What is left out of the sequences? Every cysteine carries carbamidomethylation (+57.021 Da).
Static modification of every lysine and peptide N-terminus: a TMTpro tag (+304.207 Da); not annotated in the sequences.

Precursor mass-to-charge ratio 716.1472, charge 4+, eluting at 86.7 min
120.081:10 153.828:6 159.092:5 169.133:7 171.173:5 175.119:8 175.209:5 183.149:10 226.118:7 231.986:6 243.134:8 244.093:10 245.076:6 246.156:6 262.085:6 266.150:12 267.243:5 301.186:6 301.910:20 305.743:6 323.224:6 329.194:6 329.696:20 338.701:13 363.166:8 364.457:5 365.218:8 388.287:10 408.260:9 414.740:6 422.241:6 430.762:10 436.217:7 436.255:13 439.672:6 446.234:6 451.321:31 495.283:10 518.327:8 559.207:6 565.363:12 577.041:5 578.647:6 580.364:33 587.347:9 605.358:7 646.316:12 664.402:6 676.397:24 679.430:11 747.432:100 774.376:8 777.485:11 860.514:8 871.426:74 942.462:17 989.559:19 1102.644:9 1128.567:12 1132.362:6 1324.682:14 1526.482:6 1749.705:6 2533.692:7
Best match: AAASAALELPLGPAPVSVAPQAEAEAR - firm
PTMs: only the fixed ones
Elemental formula: C120[13C]7H210N32[15N]2O40
Calculated monoisotopic mass: 2860.5619 Da
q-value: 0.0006
Assigned peaks: y1 175.12 | int. PQ 226.12 | int. LE 243.13 | y2 246.16 | int. PAP 266.15 | int. PLGP 365.22 | y8²⁺ 436.22 | int. PLGPA 436.26 | y4 446.23 | b3 518.33 | b4-H2O 587.35 | b4 605.36 | y6 646.32 | b5 676.40 | b6 747.43 | y7 774.38 | b7 860.51 | y8 871.43 | y9 942.46 | b8 989.56 | b9 1102.64 | y11 1128.57 | y13 1324.68

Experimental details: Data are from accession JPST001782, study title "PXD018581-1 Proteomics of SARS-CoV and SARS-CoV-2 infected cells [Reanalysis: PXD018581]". Samples were multiplexed with TMT labelling, so each run holds several conditions. Sample details: organism: Homo sapiens; strain: H1299; material: cells. The digesting enzyme was trypsin. Which instrument? Q Exactive HF-X.